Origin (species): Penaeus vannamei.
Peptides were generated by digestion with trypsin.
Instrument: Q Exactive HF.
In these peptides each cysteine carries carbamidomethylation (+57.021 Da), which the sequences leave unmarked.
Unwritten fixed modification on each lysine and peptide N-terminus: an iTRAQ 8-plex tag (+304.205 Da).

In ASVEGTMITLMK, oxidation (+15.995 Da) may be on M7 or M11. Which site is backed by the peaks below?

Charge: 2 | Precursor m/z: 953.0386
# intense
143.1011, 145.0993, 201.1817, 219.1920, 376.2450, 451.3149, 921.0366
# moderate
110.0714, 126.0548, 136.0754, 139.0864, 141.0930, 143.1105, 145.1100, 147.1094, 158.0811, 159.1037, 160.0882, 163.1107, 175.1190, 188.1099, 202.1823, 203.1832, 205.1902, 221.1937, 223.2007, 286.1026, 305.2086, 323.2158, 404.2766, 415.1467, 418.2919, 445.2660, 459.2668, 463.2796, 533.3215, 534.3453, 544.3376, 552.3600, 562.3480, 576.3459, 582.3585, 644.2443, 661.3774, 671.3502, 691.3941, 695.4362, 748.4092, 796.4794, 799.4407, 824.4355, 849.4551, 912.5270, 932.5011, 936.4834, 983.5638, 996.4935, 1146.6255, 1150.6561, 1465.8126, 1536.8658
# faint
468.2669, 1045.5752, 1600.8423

The site of modification is M7; the peptide is ASVEGTM(+15.99)ITLMK. ion(s): y2+ at 582.3585, y3+ at 695.4362 and y4+ at 796.4794 | fits: M7 | does not fit: M11.

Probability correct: 0.99
Peak annotations: 451.3149 y1+, 376.2450 b1+, 921.0366 precursor-CH4SO++, 305.2086 tag ion, 691.3941 b4+, 582.3585 y2+, 463.2796 b2+, 562.3480 b3+, 796.4794 y4+, 849.4551 b6+, 748.4092 b5+, 544.3376 b3-H2O+, 695.4362 y3+, 996.4935 b7+, 1146.6255 b9-CH4SO+, 445.2660 b2-H2O+, 1465.8126 y11-CH4SO+, 534.3453 a3+, 1045.5752 b8-CH4SO+